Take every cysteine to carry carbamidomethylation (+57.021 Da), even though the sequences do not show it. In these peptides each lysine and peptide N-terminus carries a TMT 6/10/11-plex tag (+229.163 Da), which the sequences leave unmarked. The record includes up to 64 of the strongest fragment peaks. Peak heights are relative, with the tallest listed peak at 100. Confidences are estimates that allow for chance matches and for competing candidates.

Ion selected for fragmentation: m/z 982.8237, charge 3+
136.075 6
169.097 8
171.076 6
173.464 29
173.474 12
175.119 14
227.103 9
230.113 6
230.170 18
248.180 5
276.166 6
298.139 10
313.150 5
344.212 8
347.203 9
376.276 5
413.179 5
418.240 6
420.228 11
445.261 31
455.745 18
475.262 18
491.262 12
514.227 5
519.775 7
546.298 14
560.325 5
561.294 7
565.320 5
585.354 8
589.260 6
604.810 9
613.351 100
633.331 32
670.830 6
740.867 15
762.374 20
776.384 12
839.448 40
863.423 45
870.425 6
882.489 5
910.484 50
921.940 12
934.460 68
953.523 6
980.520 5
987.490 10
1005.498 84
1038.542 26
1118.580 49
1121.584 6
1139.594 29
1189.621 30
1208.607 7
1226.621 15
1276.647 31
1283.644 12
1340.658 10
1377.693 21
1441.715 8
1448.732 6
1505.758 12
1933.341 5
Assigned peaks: y1 = 175.12 | y2 = 276.17 | y3 = 347.20 | y4 = 418.24 | y5 = 475.26 | y6 = 546.30 | y7 = 633.33 | y8 = 762.37 | y9 = 863.42 | y10 = 934.46 | y11 = 1005.50 | y12 = 1118.58 | y13 = 1189.62 | y14 = 1276.65 | y15 = 1377.69 | y16 = 1448.73 | y17 = 1505.76 | b1 = 344.21 | b2 = 445.26 | b4 = 613.35 | b6 = 839.45 | b7 = 910.48 | b9 = 1038.54 | b10 = 1139.59 | b11 = 1226.62 | b12 = 1283.64 | b13 = 1340.66 | b14 = 1441.72 | y11-H2O = 987.49 | b10-H2O = 1121.58 | b11-H2O = 1208.61 | a4 = 585.35 | a7 = 882.49 | internal PA = 169.10 | internal PE = 227.10 | internal AGT = 230.11 | internal APE = 298.14 | whole tag = 230.17
Best candidate: NTPAPEAAGTSGGTGATSAIAATESAGAATR
Confidence: very strong, 99%
Also possible: -
Mods: only the fixed ones; Calculated mass: 2945.4529 Da; Error: -1.2 ppm; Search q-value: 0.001; Protein match: Inhibitor of growth protein N-terminal histone-binding domain-containing protein (CTHT_0025240, G0S5X2); Taxon: Chaetomium thermophilum; Observed mass: 2945.449 Da; Residues the ladder does not order: P3-A4, P5-E6, A8-G9

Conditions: The material is from Thermochaetoides thermophila. Conditions of this sample: strain: CGMCC 3.17990; material: mycelium; medium: CCM medium; time: 3 days growth; temperature: 30, 50 and 55 °C mixed in one TMT set; fraction: 4. Protease used: trypsin. Instrument = Q Exactive Plus; fragmentation = HCD.